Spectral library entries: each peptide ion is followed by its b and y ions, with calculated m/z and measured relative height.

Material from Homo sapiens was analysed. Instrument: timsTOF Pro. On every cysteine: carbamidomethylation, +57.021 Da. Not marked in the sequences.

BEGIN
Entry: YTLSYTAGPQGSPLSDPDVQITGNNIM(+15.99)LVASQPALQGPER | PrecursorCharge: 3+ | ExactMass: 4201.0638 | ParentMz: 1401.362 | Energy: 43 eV
      peak         mz       Int.      label
         1    458.236        847         y4
         2    586.294        553         y5
         3    699.378        653         y6
         4    729.345        493         b6
         5    756.896        547      y14++
         6    800.383        827         b7
         7    857.404        487         b8
         8    867.468       1000         y8
         9    870.459        380      y16++
        10    954.457        660         b9
        11    955.991        440      y18++
        12    995.527        733         y9
        13   1006.515        433      y19++
        14   1063.057        740      y20++
        15   1082.559        267        y10
        16   1127.086        733      y21++
        17   1139.537        247        b11
        18   1153.596        373        y11
        19   1226.569        533        b12
        20   1252.664         60        y12
        21   1282.661        527      y24++
        22   1365.749        393        y13
        23   1383.690        646      y26++
        24   1488.758         67      y28++
        25   1512.784        393        y14
        26   1560.785        367      y30++
        27   1638.765         67        b16
        28   1701.852        380      y33++
END

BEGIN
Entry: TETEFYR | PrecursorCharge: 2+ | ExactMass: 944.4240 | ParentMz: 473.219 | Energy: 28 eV
      peak         mz       Int.      label
         1    332.145        742         b3
         2    485.251        814         y3
         3    614.293        907         y4
         4    715.341       1000         y5
         5    844.384        402         y6
END

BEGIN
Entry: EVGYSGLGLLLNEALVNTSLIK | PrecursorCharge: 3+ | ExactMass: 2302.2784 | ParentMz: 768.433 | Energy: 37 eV
      peak         mz       Int.      label
         1    536.235        789         b5
         2    561.361        663         y5
         3    675.404        635         y6
         4    706.341        798         b7
         5    763.362        490         b8
         6    774.472       1000         y7
         7    876.446        789         b9
         8    887.556        462         y8
         9    958.593        894         y9
        10    989.530        586        b10
        11   1087.625        625      y21++
        12   1087.636        192        y10
        13   1201.679        250        y11
END

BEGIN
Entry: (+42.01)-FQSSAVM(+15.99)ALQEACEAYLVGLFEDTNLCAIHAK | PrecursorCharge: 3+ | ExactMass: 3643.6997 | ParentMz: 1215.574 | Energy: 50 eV
      peak         mz       Int.      label
         1    355.209        772         y3
         2    492.209        790         b4
         3    539.330        825         y5
         4    636.306        851      y11++
         5    699.361        579         y6
         6    766.382        456      y13++
         7    794.893       1000      y14++
         8    812.445        579         y7
         9    900.969        254      y16++
        10    926.488        737         y8
        11    993.471        895         b9
        12   1027.535        807         y9
        13   1142.562        597        y10
        14   1162.556        965      y20++
        15   1262.596        228      y22++
        16   1271.605        649        y11
        17   1326.625        833      y23++
        18   1418.673        202        y12
        19   1418.686        535      y25++
        20   1531.757         79        y13
        21   1588.779        746        y14
        22   1687.847        438        y15
END